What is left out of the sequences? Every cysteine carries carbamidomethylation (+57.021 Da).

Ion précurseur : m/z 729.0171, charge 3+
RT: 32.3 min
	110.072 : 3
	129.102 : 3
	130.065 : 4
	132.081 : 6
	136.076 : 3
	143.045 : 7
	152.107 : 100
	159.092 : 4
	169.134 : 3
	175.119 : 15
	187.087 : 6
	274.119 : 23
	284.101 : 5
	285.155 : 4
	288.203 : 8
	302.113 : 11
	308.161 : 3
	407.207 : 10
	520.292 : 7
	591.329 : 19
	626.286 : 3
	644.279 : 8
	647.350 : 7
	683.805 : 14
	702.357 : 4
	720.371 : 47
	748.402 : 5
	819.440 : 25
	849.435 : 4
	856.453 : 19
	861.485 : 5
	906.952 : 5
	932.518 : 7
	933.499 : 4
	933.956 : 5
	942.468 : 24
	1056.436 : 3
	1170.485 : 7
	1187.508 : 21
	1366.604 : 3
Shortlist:
1. DWADRPGEENK(cr)VEAITMR [99%]
Modified residues: crotonylation on K11
Formula: C93H145N27O32S
Intensity explained: 52%
Backbone bonds with an ion: 12 of 17
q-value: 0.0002
Source protein: Multidrug efflux pump subunit AcrB (acrB, P31224)
Position in protein: 633-650
Species: Escherichia coli
Observed mass: 2184.029 Da
Order not shown by the fragments: D1-W2, P6-E9, T16-M17
Peak assignments: y1 175.12 | y3 407.21 | y4 520.29 | y5 591.33 | y6 720.37 | y7 819.44 | y14^2 849.44 | y15^2 906.95 | y16^2 942.47 | b2 302.11 | b5 644.28 | b9 1056.44 | b10 1170.49 | b11 1366.60 | b11^2 683.81 | y6-H2O 702.36 | y16-NH3^2 933.96 | b2-H2O 284.10 | a2 274.12 | Imm-W 159.09

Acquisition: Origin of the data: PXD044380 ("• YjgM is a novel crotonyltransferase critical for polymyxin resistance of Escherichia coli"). The biological source of the sample is Escherichia coli. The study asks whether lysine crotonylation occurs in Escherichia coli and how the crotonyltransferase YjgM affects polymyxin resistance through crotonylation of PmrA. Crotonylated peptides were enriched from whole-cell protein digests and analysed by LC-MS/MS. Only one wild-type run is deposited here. The sample: material: whole-cell protein; genotype: wild type; extract: crotonyl-lysine peptide enrichment. Protein digestion was performed with trypsin. Peptides were fragmented with HCD and the spectra were recorded on Q Exactive.